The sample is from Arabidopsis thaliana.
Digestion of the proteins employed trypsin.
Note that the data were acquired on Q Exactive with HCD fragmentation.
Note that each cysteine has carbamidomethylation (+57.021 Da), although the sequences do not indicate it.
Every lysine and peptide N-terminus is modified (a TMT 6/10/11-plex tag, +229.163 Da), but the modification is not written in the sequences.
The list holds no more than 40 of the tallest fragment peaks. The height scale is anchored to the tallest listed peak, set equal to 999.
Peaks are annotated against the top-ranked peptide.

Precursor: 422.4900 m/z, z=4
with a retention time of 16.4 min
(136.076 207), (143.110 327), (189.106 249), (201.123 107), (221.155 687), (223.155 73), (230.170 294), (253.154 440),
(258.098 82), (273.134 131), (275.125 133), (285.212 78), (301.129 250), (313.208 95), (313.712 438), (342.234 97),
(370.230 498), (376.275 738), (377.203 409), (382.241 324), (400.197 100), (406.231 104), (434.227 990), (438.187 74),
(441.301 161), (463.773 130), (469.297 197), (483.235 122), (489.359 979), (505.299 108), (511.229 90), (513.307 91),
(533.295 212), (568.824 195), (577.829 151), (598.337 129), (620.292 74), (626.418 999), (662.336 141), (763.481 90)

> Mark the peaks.
immonium Y at 136.076, intact tag at 230.170, internal-YH-CO at 273.134, internal-HH at 275.125, internal-YH at 301.129, y3++ at 313.712, b2-CH4SO at 370.230, y1 at 376.275, b1 at 377.203, y4++ at 382.241, b8+++ at 400.197, a2 at 406.231, b2 at 434.227, internal-YHH at 438.187, y5++ at 463.773, b3-CH4SO at 469.297, y2 at 489.359, a3 at 505.299, y6++ at 513.307, b3 at 533.295, y7-H2O++ at 568.824, y7++ at 577.829, b4-CH4SO at 598.337, y3 at 626.418, b4 at 662.336, y4 at 763.481

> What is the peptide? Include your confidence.
M[+15.9949]GVEVYHHLK
Probability: 0.99